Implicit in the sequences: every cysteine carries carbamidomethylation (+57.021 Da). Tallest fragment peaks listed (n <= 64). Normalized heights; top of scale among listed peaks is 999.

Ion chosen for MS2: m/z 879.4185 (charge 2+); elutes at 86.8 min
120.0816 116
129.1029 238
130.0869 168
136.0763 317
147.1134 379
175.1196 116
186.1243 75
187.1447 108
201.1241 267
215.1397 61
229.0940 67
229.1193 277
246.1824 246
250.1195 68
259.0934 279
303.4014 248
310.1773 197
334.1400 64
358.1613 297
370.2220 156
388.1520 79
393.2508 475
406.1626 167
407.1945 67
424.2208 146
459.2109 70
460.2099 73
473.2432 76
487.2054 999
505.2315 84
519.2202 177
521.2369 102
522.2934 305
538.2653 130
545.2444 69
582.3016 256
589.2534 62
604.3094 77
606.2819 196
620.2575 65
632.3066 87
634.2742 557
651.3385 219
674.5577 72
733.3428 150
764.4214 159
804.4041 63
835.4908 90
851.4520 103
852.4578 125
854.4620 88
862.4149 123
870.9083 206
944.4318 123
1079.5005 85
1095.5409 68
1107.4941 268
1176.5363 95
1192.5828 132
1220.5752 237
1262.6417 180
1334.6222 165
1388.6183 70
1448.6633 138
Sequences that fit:
1. NVRPDSMGSYLNNYK [very strong, 99%]
PTMs: none
Bond coverage: 8 of 14
Neutral mass: 1756.822 Da
Stretches of unproven order: N1-R3, P4-D5, S6-S9
Interpreted peaks:
y1-H2O	129.1029
y1-NH3	130.0869
Imm-Y	136.0763
y1	147.1134
a2	186.1243
y2	310.1773
b3	370.2220
y3-NH3	407.1945
y3	424.2208
y4-NH3	521.2369
y4	538.2653
b5	582.3016
p-NH3++	870.9083
b9	944.4318
a10	1079.5005
b10	1107.4941
y10	1176.5363
a11	1192.5828
b11	1220.5752
b12	1334.6222
y12	1388.6183
b13	1448.6633

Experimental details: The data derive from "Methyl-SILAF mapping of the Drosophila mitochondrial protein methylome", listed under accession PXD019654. The material is from Drosophila melanogaster. Enzyme: trypsin. Note that fragmentation was by HCD.